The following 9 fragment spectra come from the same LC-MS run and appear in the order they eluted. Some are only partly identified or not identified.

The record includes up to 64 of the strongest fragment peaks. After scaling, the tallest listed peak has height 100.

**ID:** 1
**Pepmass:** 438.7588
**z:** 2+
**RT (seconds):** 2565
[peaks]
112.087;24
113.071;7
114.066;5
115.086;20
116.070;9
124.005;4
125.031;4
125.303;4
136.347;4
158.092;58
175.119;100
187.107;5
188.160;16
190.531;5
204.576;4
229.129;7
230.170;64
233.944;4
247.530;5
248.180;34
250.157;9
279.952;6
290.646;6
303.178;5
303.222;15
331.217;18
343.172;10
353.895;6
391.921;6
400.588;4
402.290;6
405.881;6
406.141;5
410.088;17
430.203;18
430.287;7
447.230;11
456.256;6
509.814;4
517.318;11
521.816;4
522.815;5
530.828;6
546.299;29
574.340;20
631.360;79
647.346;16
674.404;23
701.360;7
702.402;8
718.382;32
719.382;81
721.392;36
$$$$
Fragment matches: 175.119 y1, 303.178 y3, 447.230 y5, 546.299 y6, 331.217 b1, 430.287 b2, 517.318 b3, 574.340 b4, 631.360 b5, 702.402 b6, 158.092 y1-NH3, 229.129 y2-NH3, 343.172 y4-NH3, 430.203 y5-NH3, 303.222 a1, 402.290 a2, 674.404 a6, 187.107 int. VS, 112.087 Imm-R-NH3, 230.170 intact tag
Best hit: [TMT6plex]-TVSGGAR - moderate, 70%

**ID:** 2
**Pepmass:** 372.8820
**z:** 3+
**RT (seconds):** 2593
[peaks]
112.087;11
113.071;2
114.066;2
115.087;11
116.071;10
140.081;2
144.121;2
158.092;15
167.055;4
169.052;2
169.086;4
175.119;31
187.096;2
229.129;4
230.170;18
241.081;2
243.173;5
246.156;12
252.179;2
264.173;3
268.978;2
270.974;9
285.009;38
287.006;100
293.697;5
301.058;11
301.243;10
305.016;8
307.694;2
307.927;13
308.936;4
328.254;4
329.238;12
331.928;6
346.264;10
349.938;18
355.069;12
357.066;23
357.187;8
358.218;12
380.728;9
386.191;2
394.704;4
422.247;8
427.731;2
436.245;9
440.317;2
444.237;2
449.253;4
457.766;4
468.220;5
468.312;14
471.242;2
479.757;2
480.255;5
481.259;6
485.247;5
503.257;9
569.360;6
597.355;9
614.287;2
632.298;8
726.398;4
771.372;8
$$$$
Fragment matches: 175.119 y1, 246.156 y2, 503.257 y4, 632.298 y5, 394.704 y6 2+, 329.238 b1, 243.173 b2 2+, 307.694 b3 2+, 436.245 b5 2+, 158.092 y1-NH3, 229.129 y2-NH3, 357.187 y3-NH3, 485.247 y4-H2O, 614.287 y5-H2O, 771.372 y6-NH3, 386.191 y6-NH3 2+, 468.312 b2-NH3, 597.355 b3-NH3, 726.398 b4-NH3, 427.731 b5-NH3 2+, 301.243 a1, 112.087 Imm-R-NH3, 230.170 intact tag
Best hit: [TMT6plex]-VREEQAR - strong, 85%

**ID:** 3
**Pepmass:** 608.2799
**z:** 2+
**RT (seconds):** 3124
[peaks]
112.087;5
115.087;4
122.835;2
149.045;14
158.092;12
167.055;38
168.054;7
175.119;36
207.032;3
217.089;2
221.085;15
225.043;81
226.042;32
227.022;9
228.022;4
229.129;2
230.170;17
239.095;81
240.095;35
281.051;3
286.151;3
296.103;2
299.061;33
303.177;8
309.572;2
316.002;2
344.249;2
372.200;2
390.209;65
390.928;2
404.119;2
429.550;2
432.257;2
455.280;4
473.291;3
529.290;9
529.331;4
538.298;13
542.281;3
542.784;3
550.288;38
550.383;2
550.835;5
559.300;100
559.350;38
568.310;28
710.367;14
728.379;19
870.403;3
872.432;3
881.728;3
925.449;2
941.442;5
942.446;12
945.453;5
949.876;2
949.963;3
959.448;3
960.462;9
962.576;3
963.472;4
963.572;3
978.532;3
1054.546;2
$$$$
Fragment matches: no assignments
Best hit: not identified

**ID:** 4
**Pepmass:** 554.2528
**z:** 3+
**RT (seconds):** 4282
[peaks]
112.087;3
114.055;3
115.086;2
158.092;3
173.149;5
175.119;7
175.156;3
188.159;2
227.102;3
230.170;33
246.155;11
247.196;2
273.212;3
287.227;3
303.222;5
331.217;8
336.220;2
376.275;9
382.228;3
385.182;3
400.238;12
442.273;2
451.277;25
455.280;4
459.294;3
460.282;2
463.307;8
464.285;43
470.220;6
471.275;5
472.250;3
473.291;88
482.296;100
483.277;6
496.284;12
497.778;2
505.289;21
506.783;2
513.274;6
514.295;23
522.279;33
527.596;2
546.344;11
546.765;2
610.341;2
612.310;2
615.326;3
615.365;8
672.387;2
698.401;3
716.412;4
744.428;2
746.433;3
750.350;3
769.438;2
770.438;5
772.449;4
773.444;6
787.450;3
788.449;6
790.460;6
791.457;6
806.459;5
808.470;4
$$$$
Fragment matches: 175.119 y1, 246.155 y2, 472.250 y4, 114.055 b1, 385.182 b3, 158.092 y1-NH3, 612.310 y6-H3PO4, 750.350 b6-NH3, 112.087 Imm-R-NH3
Best hit: [Acetyl]-ADRPERPSS[Phospho]APEAR - very weak, 30%; or [Acetyl]-ADRPERPS[Phospho]SAPEAR - very weak, 10%

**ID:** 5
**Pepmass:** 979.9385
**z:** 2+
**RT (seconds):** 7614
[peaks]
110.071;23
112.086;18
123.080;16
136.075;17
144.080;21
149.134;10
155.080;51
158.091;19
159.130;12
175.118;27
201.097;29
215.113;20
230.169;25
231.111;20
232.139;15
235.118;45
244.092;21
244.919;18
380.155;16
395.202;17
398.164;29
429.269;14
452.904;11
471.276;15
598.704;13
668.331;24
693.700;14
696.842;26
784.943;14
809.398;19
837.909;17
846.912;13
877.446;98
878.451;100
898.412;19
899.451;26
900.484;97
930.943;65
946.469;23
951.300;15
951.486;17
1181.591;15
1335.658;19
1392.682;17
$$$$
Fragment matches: no assignments
Best hit: no reliable match

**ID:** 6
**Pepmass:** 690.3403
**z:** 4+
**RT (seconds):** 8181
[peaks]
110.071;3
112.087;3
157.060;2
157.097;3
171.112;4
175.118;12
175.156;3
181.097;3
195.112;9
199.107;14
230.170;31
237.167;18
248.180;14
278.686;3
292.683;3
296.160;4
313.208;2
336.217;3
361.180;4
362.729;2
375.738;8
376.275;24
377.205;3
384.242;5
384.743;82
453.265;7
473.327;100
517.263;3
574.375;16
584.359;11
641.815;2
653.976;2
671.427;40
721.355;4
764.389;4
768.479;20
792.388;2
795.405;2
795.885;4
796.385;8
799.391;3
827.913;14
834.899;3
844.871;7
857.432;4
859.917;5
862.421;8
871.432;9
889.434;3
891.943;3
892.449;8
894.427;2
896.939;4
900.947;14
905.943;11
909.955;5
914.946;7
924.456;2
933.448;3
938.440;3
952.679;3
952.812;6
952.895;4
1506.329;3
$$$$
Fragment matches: no assignments
Best hit: unassigned

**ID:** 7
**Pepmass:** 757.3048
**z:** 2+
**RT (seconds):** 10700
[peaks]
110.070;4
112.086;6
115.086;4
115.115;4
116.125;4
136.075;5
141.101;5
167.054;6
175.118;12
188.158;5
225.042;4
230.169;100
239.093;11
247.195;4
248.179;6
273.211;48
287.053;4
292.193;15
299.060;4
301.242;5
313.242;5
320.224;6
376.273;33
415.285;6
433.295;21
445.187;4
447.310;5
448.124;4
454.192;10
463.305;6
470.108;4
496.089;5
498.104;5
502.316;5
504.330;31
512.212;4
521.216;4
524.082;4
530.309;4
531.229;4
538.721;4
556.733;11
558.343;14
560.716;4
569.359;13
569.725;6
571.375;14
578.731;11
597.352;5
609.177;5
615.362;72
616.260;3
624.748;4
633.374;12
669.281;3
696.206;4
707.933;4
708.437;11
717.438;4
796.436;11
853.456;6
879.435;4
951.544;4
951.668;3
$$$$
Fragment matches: no assignments
Best hit: not identified

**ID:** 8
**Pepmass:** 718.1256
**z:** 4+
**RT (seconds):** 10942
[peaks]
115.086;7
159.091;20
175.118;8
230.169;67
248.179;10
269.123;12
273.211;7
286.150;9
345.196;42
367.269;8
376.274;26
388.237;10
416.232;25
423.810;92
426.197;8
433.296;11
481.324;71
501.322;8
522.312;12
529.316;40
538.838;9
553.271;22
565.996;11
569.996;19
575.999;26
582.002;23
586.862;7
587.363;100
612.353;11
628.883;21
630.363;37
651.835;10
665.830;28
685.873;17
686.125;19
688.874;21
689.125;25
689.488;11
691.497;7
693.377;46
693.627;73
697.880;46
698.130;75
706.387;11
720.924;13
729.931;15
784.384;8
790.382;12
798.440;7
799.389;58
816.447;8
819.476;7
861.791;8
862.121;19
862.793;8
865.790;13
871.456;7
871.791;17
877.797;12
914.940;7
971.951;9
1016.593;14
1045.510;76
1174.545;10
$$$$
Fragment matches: no assignments
Best hit: unassigned

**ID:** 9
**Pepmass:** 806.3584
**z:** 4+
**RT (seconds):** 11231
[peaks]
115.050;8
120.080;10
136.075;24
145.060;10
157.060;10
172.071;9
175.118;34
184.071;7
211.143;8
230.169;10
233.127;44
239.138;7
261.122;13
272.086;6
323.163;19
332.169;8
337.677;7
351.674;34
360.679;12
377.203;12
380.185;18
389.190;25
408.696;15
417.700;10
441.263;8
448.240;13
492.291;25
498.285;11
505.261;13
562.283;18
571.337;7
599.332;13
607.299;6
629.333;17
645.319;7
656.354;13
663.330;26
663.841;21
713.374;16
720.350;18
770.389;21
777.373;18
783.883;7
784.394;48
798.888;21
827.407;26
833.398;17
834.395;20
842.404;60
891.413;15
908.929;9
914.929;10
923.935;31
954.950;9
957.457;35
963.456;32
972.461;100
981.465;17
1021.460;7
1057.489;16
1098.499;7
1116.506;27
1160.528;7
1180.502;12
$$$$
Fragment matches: no assignments
Best hit: unidentified

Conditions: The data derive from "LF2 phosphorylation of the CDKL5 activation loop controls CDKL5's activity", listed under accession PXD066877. This one is from Chlamydomonas reinhardtii. Flagella proteins separated by SDS-PAGE, in-gel trypsin digestion, TMT 6-plex labelling, high-pH reversed-phase fractionation (8 fractions) or Fe-NTA phosphopeptide enrichment; nanoLC C18 on Q Exactive Plus or Orbitrap Fusion. Experimental condition: method: TMT 6-plex, Q Exactive Plus. The peptides result from digestion with trypsin. Fragmentation mode: HCD.